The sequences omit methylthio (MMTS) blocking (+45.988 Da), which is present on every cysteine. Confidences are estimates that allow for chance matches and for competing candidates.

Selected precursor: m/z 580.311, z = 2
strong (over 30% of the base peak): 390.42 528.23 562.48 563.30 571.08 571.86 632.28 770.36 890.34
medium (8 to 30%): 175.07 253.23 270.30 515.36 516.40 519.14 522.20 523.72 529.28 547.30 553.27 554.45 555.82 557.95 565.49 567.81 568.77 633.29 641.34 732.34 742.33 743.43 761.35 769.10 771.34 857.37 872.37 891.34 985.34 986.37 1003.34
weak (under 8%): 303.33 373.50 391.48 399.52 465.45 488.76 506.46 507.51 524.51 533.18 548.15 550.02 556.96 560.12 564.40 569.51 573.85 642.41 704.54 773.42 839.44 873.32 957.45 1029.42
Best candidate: LREELESQR, probability 90%
Molecular formula: C47H82N16O18; Monoisotopic mass: 1158.5993 Da; Share of listed intensity explained: 51%; Observed mass: 1158.607 Da
Explained peaks: 175.07 y1; 303.33 y2; 519.14 y4; 632.28 y5; 761.35 y6; 890.34 y7; 523.72 y8++; 528.23 b4; 641.34 b5; 770.36 b6; 857.37 b7; 985.34 b8; 872.37 y7-H2O; 1029.42 y8-NH3; 253.23 b2-NH3; 839.44 b7-H2O; 742.33 a6; 957.45 a8; 571.08 prec-H2O++; 529.28 b4 iso1; 633.29 y5 iso1; 642.41 b5 iso1; 771.34 b6 iso1; 891.34 y7 iso1; 986.37 b8 iso1

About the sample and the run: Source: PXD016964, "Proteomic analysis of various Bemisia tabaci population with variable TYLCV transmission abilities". Organism: Bemisia tabaci. Adults ground in liquid nitrogen, TCA-acetone precipitation, urea solubilisation, DTT reduction, MMTS blocking, trypsin digestion, SPE desalting; nanoLC C18 on LTQ Orbitrap Velos, top-10 DDA, triplicate injections with blanks. Experimental condition: material: whole adult insects; medium: cotton seedlings. Cleavage enzyme: trypsin. Instrument for these spectra: LTQ Orbitrap Velos. The fragment scans are low resolution (about ±0.5 m/z).